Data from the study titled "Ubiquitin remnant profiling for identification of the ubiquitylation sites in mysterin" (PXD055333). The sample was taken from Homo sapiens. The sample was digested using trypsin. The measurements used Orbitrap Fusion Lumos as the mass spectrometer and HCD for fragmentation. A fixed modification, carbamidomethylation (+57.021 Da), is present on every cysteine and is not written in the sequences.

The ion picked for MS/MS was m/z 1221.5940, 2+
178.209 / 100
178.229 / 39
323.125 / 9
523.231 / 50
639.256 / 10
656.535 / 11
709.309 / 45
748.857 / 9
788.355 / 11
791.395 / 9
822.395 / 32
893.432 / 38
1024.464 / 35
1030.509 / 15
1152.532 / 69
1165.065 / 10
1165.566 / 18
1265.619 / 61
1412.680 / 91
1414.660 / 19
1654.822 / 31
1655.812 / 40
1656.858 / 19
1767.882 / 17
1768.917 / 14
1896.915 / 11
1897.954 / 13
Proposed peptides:
#1 VSTEEELK[GG]FLQMALWSCTR | 99%
Intensity explained: 61%
Organism: Homo sapiens
Neutral mass: 2441.173 Da
Stretches of unproven order: V1-L7, S16-R19
Annotation:
178.209 / 100 (none)
178.229 / 39 (none)
323.125 / 9 (none)
523.231 / 50 (y4)
639.256 / 10 (none)
656.535 / 11 (none)
709.309 / 45 (y5)
748.857 / 9 (none)
788.355 / 11 (none)
791.395 / 9 (none)
822.395 / 32 (y6)
893.432 / 38 (y7)
1024.464 / 35 (y8)
1030.509 / 15 (b8)
1152.532 / 69 (y9)
1165.065 / 10 (none)
1165.566 / 18 (none)
1265.619 / 61 (y10)
1412.680 / 91 (y11)
1414.660 / 19 (none)
1654.822 / 31 (y12)
1655.812 / 40 (y12 M+1)
1656.858 / 19 (none)
1767.882 / 17 (none)
1768.917 / 14 (none)
1896.915 / 11 (none)
1897.954 / 13 (none)